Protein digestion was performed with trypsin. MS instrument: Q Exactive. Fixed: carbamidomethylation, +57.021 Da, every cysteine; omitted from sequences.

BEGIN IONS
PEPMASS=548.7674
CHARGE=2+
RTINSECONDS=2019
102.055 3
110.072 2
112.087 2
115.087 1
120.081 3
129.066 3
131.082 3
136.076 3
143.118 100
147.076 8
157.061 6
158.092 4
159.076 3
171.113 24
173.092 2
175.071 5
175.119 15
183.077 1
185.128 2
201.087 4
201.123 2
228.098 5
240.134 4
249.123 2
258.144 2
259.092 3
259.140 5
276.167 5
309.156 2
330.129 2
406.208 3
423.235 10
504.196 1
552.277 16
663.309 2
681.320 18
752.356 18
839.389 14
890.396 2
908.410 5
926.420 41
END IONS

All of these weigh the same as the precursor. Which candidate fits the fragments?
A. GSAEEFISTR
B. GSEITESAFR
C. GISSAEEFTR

C, GISSAEEFTR.

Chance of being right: 99%
Explained peaks:
* 175.119 = y(1)
* 276.167 = y(2)
* 423.235 = y(3)
* 552.277 = y(4)
* 681.320 = y(5)
* 752.356 = y(6)
* 839.389 = y(7)
* 926.420 = y(8)
* 171.113 = b(2)
* 258.144 = b(3)
* 158.092 = y(1)-NH3
* 259.140 = y(2)-NH3
* 406.208 = y(3)-NH3
* 663.309 = y(5)-H2O
* 908.410 = y(8)-H2O
* 240.134 = b(3)-H2O
* 143.118 = a(2)
* 131.082 = int. SA-CO
* 147.076 = int. SS-CO
* 157.061 = int. SS-H2O
* 159.076 = int. SA
* 173.092 = int. AE-CO
* 175.071 = int. SS
* 183.077 = int. AE-H2O
* 201.087 = int. AE
* 201.123 = int. IS
* 249.123 = int. FT
* 259.092 = int. EE
* 330.129 = int. AEE
* 102.055 = imm. E
* 112.087 = imm. R-NH3
* 120.081 = imm. F